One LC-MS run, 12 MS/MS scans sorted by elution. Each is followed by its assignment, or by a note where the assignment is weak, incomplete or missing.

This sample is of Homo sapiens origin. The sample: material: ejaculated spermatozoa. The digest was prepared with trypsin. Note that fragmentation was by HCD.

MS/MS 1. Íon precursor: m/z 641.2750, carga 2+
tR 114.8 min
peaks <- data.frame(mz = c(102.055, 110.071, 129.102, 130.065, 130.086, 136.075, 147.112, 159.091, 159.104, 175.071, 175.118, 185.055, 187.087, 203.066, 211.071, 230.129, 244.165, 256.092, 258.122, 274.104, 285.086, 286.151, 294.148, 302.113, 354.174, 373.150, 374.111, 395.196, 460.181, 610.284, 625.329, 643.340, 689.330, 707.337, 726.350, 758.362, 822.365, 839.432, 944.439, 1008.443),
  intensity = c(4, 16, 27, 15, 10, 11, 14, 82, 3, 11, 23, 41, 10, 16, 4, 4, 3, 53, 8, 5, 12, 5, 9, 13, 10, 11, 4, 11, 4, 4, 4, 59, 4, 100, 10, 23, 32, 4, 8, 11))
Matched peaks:
129.102	y1-H2O
130.086	y1-NH3
147.112	y1
159.091	Imm-W
175.071	a2
185.055	b2-H2O
203.066	b2
230.129	AW-CO internal
256.092	b3-H2O
258.122	AW internal
274.104	b3
294.148	y2
302.113	WD internal
354.174	y6++
373.150	AWD internal
395.196	y3
460.181	b4
610.284	y5
643.340	y6-CH4SO
689.330	y6-H2O
707.337	y6
758.362	y7-CH4SO
822.365	y7
1008.443	y8
Leading candidate: DSAWDPSQTM[+15.9949]K (confidence 99%)
Mods: oxidation on M10 | Molecular formula: C53H80N14O21S | Source protein: Serine-rich single-pass membrane protein 1 (SSMEM1, Q8WWF3) | Order not fixed by the main ion series: D1-S2, S7-Q8

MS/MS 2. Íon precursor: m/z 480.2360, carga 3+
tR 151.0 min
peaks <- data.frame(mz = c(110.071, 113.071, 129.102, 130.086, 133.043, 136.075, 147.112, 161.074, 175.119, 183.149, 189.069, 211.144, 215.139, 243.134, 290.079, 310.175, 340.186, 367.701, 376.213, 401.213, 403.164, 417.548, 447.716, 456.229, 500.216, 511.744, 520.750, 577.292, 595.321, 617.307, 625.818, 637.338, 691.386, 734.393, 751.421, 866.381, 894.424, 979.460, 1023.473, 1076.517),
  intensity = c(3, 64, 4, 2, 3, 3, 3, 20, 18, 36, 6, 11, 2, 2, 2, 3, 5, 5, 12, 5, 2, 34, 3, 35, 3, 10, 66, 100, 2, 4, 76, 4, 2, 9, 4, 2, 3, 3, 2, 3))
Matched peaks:
133.043	Imm-C(cam)
161.074	a2
175.119	y1
183.149	PL-CO internal
189.069	b2
211.144	PL internal
215.139	LE-CO internal
243.134	LE internal
290.079	EC[+57.0215] internal
340.186	PLE internal
367.701	y6-NH3++
376.213	y6++
401.213	y3
403.164	LEC[+57.0215] internal
417.548	y10+++
447.716	y7-NH3++
456.229	y7++
500.216	PLEC[+57.0215] internal
511.744	y8-H2O++
520.750	y8++
577.292	y9++
617.307	y10-NH3++
625.818	y10++
637.338	y5-NH3
734.393	y6-NH3
751.421	y6
894.424	y7-NH3
1023.473	y8-NH3
Leading candidate: GMPLEC[+57.0215]PPRPER (confidence 99%)
Mods: carbamidomethylation on C6 | Molecular formula: C60H99N19O18S2 | Source protein: Sperm microtubule inner protein 6 (SPMIP6, Q8NCR6) | Order not fixed by the main ion series: G1-M2, P7-R9, P10-E11

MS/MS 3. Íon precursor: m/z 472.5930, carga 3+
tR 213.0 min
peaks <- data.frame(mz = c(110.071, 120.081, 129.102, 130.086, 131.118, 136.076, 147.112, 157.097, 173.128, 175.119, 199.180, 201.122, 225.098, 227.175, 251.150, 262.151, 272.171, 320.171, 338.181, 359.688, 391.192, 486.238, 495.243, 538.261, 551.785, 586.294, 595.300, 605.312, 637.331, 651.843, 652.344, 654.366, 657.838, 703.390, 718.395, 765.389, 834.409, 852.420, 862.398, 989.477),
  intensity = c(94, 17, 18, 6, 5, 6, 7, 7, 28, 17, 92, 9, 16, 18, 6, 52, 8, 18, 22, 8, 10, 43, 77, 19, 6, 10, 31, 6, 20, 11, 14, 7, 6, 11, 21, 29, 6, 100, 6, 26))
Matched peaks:
110.071	Imm-H
120.081	Imm-F
173.128	IS-CO internal
175.119	y1
199.180	a2
201.122	IS internal
225.098	HS internal
227.175	b2
251.150	IH internal
262.151	y2
320.171	SIH-H2O internal
338.181	SIH internal
391.192	y3
486.238	y8-H2O++
495.243	y8++
538.261	y4
551.785	y9++
586.294	y10-H2O++
595.300	y10++
637.331	y5
651.843	y11++
652.344	y11++ iso1
765.389	y6
834.409	y7-H2O
852.420	y7
989.477	y8
Leading candidate: IISIHSQVFESR (confidence 99%)
Mods: none | Molecular formula: C63H102N18O19 | Source protein: Fibrous sheath-interacting protein 2 (FSIP2, Q5CZC0) | Order not fixed by the main ion series: none

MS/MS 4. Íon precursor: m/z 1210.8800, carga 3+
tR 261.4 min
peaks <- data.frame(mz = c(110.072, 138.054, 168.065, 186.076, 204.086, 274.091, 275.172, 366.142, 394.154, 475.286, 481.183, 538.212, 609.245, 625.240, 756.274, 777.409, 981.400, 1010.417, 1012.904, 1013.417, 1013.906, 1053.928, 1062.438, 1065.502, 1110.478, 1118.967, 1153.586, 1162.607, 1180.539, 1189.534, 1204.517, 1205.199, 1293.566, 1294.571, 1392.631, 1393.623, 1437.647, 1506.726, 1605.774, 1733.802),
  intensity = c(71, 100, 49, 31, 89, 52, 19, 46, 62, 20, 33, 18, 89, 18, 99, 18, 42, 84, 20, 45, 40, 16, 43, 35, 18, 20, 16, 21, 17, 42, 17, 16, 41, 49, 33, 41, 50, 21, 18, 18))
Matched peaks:
110.072	Imm-H
275.172	y2
475.286	y4
777.409	y7
1013.417	b18++
1065.502	y9
1180.539	y10
1205.199	p-NH3+++
1294.571	y11
1393.623	y12
1437.647	y25++
1506.726	y13
1605.774	y14
Leading candidate: C[+57.0215]IHSGAMPQNYQDSLGHEVIVNN[+0.9840]QC[+57.0215]STNSLQK (confidence 65%) or C[+57.0215]IHSGAMPQNYQDSLGHEVIVN[+0.9840]NQC[+57.0215]STNSLQK (confidence 15%) or C[+57.0215]IHSGAMPQNYQDSLGHEVIVNNQ[+0.9840]C[+57.0215]STNSLQK (confidence 5%)
Source protein: A-kinase anchor protein 4 (AKAP4, Q5JQC9)

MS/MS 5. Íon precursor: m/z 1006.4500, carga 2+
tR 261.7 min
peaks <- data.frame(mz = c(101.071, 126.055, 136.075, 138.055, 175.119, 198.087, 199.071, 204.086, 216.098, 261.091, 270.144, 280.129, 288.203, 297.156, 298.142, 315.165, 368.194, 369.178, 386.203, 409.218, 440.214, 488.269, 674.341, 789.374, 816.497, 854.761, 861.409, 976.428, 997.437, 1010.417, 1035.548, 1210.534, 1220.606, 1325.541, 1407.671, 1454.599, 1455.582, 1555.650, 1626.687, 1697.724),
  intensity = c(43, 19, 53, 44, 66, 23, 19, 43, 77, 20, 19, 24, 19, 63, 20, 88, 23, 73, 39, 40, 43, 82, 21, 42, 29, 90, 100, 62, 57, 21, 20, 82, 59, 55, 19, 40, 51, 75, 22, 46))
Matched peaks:
101.071	a1
136.075	Imm-Y
175.119	y1
198.087	b2-H2O
199.071	b2-NH3
216.098	b2
297.156	b3-H2O
298.142	b3-NH3
315.165	b3
368.194	b4-H2O
369.178	b4-NH3
386.203	b4
409.218	y3
440.214	b5-NH3
861.409	y7
976.428	y8
997.437	p-H2O++
1210.534	y10
1454.599	y12
1555.650	y13
1626.687	y14
1697.724	y15
Leading candidate: QSVAATEDSFDSTTYSFR (confidence 99%)
Mods: none | Molecular formula: C86H126N22O34 | Source protein: E3 ubiquitin-protein ligase ZNRF4 (ZNRF4, Q8WWF5) | Order not fixed by the main ion series: Q1-S2, E7-D8, S9-F10, S12-Y15, S16-F17

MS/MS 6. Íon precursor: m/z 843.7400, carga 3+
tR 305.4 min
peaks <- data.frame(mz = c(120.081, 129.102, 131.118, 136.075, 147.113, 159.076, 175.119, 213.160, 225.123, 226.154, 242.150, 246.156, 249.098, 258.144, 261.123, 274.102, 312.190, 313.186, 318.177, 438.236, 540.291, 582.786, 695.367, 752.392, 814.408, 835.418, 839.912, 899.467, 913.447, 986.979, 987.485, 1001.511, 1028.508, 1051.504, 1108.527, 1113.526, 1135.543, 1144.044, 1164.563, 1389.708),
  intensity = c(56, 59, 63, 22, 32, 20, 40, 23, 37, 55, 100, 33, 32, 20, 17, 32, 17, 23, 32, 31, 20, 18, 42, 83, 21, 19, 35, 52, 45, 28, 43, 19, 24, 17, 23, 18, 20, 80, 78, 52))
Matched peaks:
120.081	Imm-F
159.076	TG internal
175.119	y1
225.123	b2-NH3
226.154	PK internal
242.150	b2
313.186	b3
582.786	y11++
839.912	y16++
913.447	y17++
986.979	y18++
987.485	y18++ iso1
1051.504	y19++
1108.527	y20++
1144.044	y21++
1164.563	y11
1389.708	y13
Leading candidate: IQANEFFGMTPKPTSQATGFAER as its M+1 isotope (confidence 65%) or IQAN[+0.9840]EFFGMTPKPTSQATGFAER (confidence 25%)
Source protein: Spermatogenesis-associated protein 31H1 (SPATA31H1, Q68DN1)

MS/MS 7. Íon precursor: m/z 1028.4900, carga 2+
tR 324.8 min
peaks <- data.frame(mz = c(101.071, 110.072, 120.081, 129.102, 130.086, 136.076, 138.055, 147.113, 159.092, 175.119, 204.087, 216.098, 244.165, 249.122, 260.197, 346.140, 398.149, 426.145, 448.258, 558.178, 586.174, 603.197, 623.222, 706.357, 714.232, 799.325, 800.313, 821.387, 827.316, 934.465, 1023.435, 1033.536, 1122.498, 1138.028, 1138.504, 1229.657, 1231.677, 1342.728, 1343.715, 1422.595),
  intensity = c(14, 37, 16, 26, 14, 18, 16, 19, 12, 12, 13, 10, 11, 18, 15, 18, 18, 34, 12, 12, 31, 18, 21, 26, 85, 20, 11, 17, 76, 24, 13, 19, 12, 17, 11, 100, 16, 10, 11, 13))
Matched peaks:
101.071	Imm-Q
110.072	Imm-H
129.102	y1-H2O
130.086	y1-NH3
147.113	y1
260.197	y2
448.258	y4
706.357	y7
714.232	b5
821.387	y8
827.316	b6
934.465	y9
1023.435	b8
1033.536	y10
1122.498	b9
1229.657	y12
1342.728	y13
Leading candidate: [+43.0058]-MNHC[+57.0215]QLPVVIDNGSGMIK (confidence 99%)
Mods: carbamylation on the N-terminus and carbamidomethylation on C4 | Molecular formula: C85H142N26O27S3 | Source protein: Actin-related protein T3 (ACTRT3, Q9BYD9) | Order not fixed by the main ion series: M1-Q5, P7-V8, N12-S14, G15-M16

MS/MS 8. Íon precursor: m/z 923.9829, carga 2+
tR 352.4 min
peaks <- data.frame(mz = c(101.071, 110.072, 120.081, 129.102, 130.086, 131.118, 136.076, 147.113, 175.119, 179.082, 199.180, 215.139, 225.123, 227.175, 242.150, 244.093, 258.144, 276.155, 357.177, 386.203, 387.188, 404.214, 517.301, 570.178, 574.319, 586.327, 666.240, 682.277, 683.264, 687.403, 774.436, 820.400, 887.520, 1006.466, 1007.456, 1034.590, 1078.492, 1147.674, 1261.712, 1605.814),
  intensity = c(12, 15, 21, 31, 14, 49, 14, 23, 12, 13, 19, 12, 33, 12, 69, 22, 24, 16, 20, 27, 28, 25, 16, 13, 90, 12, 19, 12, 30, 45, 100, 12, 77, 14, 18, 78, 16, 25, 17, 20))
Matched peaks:
101.071	Imm-Q
120.081	Imm-F
129.102	y1-H2O
130.086	y1-NH3
147.113	y1
225.123	b2-NH3
242.150	b2
244.093	QD internal
258.144	y2-H2O
276.155	y2
357.177	b3
386.203	y3-H2O
387.188	y3-NH3
404.214	y3
517.301	y4
574.319	y5
682.277	b6-H2O
683.264	b6-NH3
687.403	y6
774.436	y7
887.520	y8
1034.590	y9
1147.674	y10
1261.712	y11
1605.814	y14
Leading candidate: IQDN[+0.9840]NNLFLSLGLQEK (confidence 55%) or IQDNN[+0.9840]NLFLSLGLQEK (confidence 40%)
Source protein: Transmembrane and coiled-coil domain-containing protein 2 (TMCO2, Q7Z6W1)

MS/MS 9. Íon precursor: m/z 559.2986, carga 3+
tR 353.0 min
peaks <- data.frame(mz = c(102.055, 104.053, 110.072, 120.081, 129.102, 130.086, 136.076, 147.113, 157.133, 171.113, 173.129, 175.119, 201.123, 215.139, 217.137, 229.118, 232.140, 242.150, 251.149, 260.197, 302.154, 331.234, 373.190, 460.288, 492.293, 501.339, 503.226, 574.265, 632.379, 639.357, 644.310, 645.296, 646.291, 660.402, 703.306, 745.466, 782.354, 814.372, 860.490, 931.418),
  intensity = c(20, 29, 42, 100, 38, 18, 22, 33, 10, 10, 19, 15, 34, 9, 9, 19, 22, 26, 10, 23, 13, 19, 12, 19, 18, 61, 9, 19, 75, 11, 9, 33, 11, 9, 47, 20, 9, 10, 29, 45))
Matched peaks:
102.055	Imm-E
104.053	Imm-M
129.102	y1-H2O
130.086	y1-NH3
147.113	y1
171.113	GL internal
201.123	LD-CO internal
229.118	LD internal
242.150	GLA internal
260.197	y2
302.154	IMG internal
331.234	y3
373.190	MGLA internal
501.339	y5
503.226	b4
574.265	b5
632.379	y6
703.306	b6
745.466	y7
860.490	y8
931.418	b8
Leading candidate: KNEMAELDIMGLALK (confidence 99%)
Mods: none | Molecular formula: C72H126N18O23S2 | Source protein: Fibrous sheath-interacting protein 2 (FSIP2, Q5CZC0) | Order not fixed by the main ion series: K1-M4, G11-L12

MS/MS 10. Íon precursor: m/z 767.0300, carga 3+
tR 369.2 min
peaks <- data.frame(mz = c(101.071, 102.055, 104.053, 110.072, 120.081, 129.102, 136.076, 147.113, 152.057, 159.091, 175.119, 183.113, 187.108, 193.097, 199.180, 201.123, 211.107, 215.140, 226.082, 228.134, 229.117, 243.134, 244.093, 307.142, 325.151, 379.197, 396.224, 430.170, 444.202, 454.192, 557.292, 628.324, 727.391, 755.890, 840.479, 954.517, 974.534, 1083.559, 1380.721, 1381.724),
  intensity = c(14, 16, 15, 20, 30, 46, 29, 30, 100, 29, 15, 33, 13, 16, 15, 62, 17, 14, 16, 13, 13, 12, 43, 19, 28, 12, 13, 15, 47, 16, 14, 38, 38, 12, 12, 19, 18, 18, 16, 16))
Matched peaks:
101.071	Imm-Q
102.055	a1
104.053	Imm-M
110.072	Imm-H
129.102	y1-H2O
147.113	y1
159.091	Imm-W
201.123	a2
211.107	b2-H2O
215.140	LE-CO internal
226.082	NE-H2O internal
228.134	NI internal
229.117	b2
243.134	LE internal
244.093	NE internal
307.142	y2
325.151	b3-H2O
430.170	NEW internal
444.202	y3
454.192	b4-H2O
557.292	y4
628.324	y5
727.391	y6
755.890	y13++
840.479	y7
954.517	y8
1083.559	y9
Leading candidate: EVNEWMAQDLENIVAIHC[+57.0215]K (confidence 99%)
Mods: carbamidomethylation on C18 | Molecular formula: C99H155N27O32S2 | Order not fixed by the main ion series: E1-V2, N3-M6, A7-L10

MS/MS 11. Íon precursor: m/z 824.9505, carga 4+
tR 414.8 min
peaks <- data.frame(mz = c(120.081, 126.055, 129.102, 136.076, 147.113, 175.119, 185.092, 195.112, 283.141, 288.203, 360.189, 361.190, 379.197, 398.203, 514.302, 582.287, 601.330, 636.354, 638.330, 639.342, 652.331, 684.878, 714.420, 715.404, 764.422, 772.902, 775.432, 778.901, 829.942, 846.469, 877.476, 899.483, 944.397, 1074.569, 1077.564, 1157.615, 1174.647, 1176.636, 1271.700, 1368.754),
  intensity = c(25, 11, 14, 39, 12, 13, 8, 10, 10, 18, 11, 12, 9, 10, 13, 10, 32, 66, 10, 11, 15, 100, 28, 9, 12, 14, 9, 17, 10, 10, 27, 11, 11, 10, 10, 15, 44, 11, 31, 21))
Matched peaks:
136.076	Imm-Y
175.119	y1
185.092	PS internal
195.112	PP internal
288.203	y2
379.197	PPPS internal
398.203	PSNV internal
514.302	y4
601.330	y5
636.354	y11++
639.342	b7
684.878	y12++
714.420	y6
772.902	b16++
877.476	y7
1157.615	y10-NH3
1174.647	y10
1271.700	y11
1368.754	y12
Leading candidate: AGLPSNVGLWGHQGGILASLPPPSLYLSPELR (confidence 90%)
Mods: none | Molecular formula: C152H238N40O42 | Source protein: Uncharacterized protein SPEM2 (SPEM2, Q0P670) | Order not fixed by the main ion series: A1-V7, G8-I16, L17-L20, P23-L25, P29-E30

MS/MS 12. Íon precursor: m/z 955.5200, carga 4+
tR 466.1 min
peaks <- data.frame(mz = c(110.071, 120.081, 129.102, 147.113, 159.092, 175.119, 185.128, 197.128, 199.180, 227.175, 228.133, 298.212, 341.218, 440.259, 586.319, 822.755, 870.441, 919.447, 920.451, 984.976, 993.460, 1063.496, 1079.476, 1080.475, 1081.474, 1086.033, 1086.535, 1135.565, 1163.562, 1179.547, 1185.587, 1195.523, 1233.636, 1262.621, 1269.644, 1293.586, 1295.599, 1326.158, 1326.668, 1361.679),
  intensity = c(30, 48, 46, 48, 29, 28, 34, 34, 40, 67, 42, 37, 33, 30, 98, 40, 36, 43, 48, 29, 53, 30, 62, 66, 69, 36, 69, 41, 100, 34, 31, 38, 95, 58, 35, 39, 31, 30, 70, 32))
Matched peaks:
110.071	Imm-H
175.119	y1
185.128	b2
298.212	b3
341.218	LLN internal
440.259	y4
822.755	y23+++
870.441	y16++
1086.033	y20++
1086.535	y20++ iso1
1135.565	y21++
1233.636	y23++
1326.158	y25++
1326.668	y25++ iso1
Leading candidate: ALLSSLSGLVLLNAPVVAMTQGPHDVHVQIETSPPAR as its M+1 isotope (confidence 65%) or ALLSSLSGLVLLN[+0.9840]APVVAMTQGPHDVHVQIETSPPAR (confidence 25%)
Source protein: L-amino-acid oxidase (IL4I1, Q96RQ9)